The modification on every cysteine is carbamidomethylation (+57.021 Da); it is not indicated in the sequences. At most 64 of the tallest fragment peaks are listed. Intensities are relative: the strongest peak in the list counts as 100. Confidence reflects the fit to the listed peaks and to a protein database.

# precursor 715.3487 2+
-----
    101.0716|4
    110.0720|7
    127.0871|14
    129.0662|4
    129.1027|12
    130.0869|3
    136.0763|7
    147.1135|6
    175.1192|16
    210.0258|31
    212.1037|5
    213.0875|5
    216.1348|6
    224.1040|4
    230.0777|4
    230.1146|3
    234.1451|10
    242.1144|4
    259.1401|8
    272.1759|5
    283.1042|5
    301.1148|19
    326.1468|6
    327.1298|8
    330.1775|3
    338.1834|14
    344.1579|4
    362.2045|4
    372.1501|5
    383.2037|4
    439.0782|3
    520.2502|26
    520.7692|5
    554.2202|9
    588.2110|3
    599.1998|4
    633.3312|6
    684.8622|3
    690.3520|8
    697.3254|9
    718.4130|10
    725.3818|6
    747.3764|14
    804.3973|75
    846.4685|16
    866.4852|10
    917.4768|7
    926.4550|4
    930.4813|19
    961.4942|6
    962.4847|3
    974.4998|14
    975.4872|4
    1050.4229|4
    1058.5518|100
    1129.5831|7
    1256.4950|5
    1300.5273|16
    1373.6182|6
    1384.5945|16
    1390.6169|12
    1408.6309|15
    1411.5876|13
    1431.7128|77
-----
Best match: AGGDAPDQTTT[Formyl]IVR
Certainty: very low
Not ruled out: AGGDAPDQT[Formyl]TTIVR (very low); AGGDAPDQTT[Formyl]TIVR (very low)
Measured neutral mass: 1428.683 Da
Explained peaks for the leading candidate: 101.0716 a2, 129.0662 b2, 175.1192 y1, 230.0777 int. GGD, 283.1042 b4-H2O, 301.1148 b4, 344.1579 a5, 372.1501 b5, 520.7692 y9-H2O^2, 718.4130 y6, 846.4685 y7, 961.4942 y8, 1058.5518 y9, 1129.5831 y10

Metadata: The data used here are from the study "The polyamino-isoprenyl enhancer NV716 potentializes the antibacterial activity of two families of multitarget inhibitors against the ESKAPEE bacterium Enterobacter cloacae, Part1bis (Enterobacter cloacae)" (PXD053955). Source organism: Enterobacter cloacae. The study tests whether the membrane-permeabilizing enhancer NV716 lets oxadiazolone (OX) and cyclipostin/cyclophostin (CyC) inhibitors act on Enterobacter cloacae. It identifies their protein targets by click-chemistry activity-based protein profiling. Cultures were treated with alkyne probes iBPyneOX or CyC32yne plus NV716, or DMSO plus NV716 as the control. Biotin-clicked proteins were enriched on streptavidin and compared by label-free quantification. The sample: strain: ATCC 23355; material: cell lysate; extract: streptavidin enrichment of click-labelled proteins. Protease used: trypsin. Spectra were acquired on Q Exactive Plus. The software merged each recognised isotope cluster into one peak at charge 1.